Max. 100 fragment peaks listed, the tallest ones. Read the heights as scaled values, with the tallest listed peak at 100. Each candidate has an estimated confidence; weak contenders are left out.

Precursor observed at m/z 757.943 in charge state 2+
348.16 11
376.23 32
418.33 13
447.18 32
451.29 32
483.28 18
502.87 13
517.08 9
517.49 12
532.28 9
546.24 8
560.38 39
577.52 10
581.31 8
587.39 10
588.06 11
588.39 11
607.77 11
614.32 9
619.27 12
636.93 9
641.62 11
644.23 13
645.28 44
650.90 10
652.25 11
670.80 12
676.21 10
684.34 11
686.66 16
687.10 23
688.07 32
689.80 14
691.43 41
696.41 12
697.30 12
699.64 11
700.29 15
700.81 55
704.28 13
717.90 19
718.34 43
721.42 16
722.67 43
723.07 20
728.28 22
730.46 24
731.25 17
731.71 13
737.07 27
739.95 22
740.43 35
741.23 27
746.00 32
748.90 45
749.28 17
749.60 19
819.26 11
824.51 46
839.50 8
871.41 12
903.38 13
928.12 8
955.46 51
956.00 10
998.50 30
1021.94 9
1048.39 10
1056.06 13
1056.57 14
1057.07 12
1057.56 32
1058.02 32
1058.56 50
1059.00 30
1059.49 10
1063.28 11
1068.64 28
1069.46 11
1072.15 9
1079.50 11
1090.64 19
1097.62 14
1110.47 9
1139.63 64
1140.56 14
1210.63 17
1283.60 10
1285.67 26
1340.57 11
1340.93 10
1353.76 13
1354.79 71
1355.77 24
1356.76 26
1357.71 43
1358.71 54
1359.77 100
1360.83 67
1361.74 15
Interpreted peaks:
376.23	b1
447.18	b2
532.28	a3
560.38	b3
691.43	b4
696.41	y6
730.46	b5-H2O
748.90	precursor-H2O^2
824.51	y8
955.46	y9
1068.64	y10
1069.46	y10 iso1
1090.64	b9
1139.63	y11
1140.56	y11 iso1
Match: [TMTpro]-AALMGASLAHLR (very high, 99%)
Modifications: a TMTpro tag on the N-terminus; Molecular formula: C60[13C]7H116N18[15N]2O17S; Calculated monoisotopic mass: 1513.8724 Da; Share of listed intensity explained: 21%; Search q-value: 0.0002; Measured neutral mass: 1513.871 Da; Stretches of unproven order: G5-A6, S7-A9, H10-R12

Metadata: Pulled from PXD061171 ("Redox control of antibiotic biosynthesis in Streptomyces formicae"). The sample was sourced from Streptomyces formicae. Sample details: material: whole-cell biomass; medium: SFM agar; time: 5 days growth. The protein sample was treated with trypsin for digestion. Fragmentation was carried out by CID, with Orbitrap Eclipse as the instrument. Expect fragment mass errors of up to 0.5 m/z.